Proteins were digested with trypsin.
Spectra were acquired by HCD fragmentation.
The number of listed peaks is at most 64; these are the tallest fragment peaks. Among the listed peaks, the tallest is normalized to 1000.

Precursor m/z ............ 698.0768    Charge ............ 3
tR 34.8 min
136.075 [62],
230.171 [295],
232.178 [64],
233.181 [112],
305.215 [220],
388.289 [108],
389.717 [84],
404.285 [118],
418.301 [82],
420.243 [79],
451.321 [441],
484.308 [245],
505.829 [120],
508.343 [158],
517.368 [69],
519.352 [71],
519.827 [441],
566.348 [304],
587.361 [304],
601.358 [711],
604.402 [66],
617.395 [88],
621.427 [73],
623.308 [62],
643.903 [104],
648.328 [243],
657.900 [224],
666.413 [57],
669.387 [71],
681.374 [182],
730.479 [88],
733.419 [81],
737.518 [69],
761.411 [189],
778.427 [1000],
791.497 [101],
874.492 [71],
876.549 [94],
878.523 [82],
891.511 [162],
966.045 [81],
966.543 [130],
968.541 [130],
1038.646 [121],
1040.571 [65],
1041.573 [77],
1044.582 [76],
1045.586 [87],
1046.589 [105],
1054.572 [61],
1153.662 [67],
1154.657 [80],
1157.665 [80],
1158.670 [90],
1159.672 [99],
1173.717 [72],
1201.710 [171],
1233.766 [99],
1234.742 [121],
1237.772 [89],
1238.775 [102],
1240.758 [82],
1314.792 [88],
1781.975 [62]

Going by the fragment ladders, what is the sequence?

Given a precursor m/z of 698.0768 and a charge of 3+, the neutral mass equals 2091.209 Da.

The y-ion series, read from the C-terminus, with a start of 19.018 (water plus a proton):
y1 451.321: +432.303 = K(+304.21)
y2 566.348: +115.027 = D
y3 681.374: +115.026 = D
y4 778.427: +97.053 = P
y5 891.511: +113.084 = L/I
y6 1054.572: +163.061 = Y
From the last y ion up to MH+: 1037.64 = a stretch of undetermined residues

Starting from a proton (1.007), the b series reads from the N-terminus:
b1 737.518: +736.511 = K(+304.21) with the terminal +304.21
b? 1038.646: +301.128 = a stretch of undetermined residues
b? 1201.710: +163.064 = Y
b? 1314.792: +113.082 = L/I

From these steps alone: [TMTpro]-K[TMTpro][301.128]YLPDDK[TMTpro]. L is written for L/I.

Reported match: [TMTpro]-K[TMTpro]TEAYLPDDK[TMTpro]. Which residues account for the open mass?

The gap of 301.128 is TEA, calculated 301.127.
Calculated mass 2091.203 Da; observed 2091.209 Da.

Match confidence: very high, 99%
Matched peaks: 136.08 = Y immonium | 305.22 = cleaved tag | 389.72 = y4^2 | 451.32 = y1 | 484.31 = b3^2 | 519.83 = b4^2 | 566.35 = y2 | 601.36 = b5^2 | 657.90 = b6^2 | 681.37 = y3 | 737.52 = b1 | 778.43 = y4 | 874.49 = y5-17 | 891.51 = y5 | 1038.65 = b4 | 1054.57 = y6 | 1173.72 = a5 | 1201.71 = b5 | 1314.79 = b6